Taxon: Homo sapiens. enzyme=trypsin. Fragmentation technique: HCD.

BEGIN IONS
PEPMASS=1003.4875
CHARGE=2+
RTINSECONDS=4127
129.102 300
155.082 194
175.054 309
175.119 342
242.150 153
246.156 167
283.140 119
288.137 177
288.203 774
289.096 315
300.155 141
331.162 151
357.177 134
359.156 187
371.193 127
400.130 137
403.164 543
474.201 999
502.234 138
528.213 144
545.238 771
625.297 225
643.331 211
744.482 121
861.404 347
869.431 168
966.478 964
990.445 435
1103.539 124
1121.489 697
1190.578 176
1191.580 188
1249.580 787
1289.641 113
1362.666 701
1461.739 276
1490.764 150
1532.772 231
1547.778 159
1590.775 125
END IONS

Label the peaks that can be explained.
175.054 b(1)+
175.119 y(1)+
242.150 internal-AAV
288.137 b(2)+
288.203 y(2)+
300.155 internal-LDA
357.177 internal-DAAV
371.193 internal-LDAA
403.164 b(3)+
474.201 b(4)+
545.238 b(5)+
625.297 y(11)++
861.404 y(8)+
990.445 y(9)+
1121.489 y(10)+
1249.580 y(11)+
1362.666 y(12)+
1461.739 y(13)+
1532.772 y(14)+

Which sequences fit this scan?
1. (+43.01)-MLDAAVIKMEGGTENDLR, firm, 99%

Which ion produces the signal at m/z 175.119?
The signal at m/z 175.119 is annotated y(1)+: the last residue (R), charge 1+.

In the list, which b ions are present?
b1, b2, b3, b4 and b5.